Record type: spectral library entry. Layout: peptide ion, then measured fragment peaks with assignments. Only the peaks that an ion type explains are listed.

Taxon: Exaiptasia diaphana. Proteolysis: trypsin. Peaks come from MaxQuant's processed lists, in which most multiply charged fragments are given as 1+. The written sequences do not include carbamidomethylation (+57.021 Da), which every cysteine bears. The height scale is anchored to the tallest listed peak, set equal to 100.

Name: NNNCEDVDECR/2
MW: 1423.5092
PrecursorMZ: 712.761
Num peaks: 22
175.119 12 y1
201.098 6 a2
212.067 24 b2-NH3
229.093 43 b2
275.080 10 internal NC
326.109 24 b3-NH3
335.150 27 y2
343.136 15 b3
464.192 33 y3
503.167 8 b4
541.697 5 y8²⁺
561.211 5 y4-H2O
579.219 87 y4
678.288 39 y5
730.213 5 b6-NH3
793.315 80 y6
904.345 15 y7-H2O
922.357 78 y7
1065.366 6 y8-NH3
1082.388 100 y8
1179.403 18 y9-NH3
1196.430 90 y9
Estimated probability: 99%

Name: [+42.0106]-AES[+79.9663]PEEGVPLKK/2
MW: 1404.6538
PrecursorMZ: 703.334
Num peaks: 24
129.102 10 y1-H2O
130.086 4 y1-NH3
147.113 14 y1
275.208 14 y2
312.119 14 b3-H3PO4
339.239 16 internal PLK
356.145 5 internal PEE
409.171 6 b4-H3PO4
467.334 4 y4-H2O
485.345 100 y4
538.215 9 b5-H3PO4
641.434 24 y6
667.257 18 b6-H3PO4
724.278 27 b7-H3PO4
765.236 5 b6
770.477 17 y7
823.346 29 b8-H3PO4
899.521 9 y8
996.573 74 y9
1065.594 28 y10-H3PO4
1163.569 7 y10
1194.637 50 y11-H3PO4
1274.603 7 y11-H2O
1405.660 87 p
Estimated probability: 99%

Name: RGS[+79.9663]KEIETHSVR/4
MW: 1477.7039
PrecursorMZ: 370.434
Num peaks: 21
110.072 56 imm(H)
175.120 33 y1
197.105 14 b2-NH3
214.131 100 b2
215.141 28 internal EI-CO
239.115 8 internal TH
240.639 14 y4-H2O²⁺
243.135 13 internal EI
249.644 28 y4²⁺
274.189 15 y2
283.152 13 b3-H3PO4
300.166 11 y5²⁺
361.221 98 y3
411.249 31 b4-H3PO4
498.281 29 y4
540.291 32 b5-H3PO4
581.318 11 y5-H2O
599.329 46 y5
710.361 47 y6-H2O
728.371 41 y6
952.493 6 y8-H2O
Estimated probability: 99%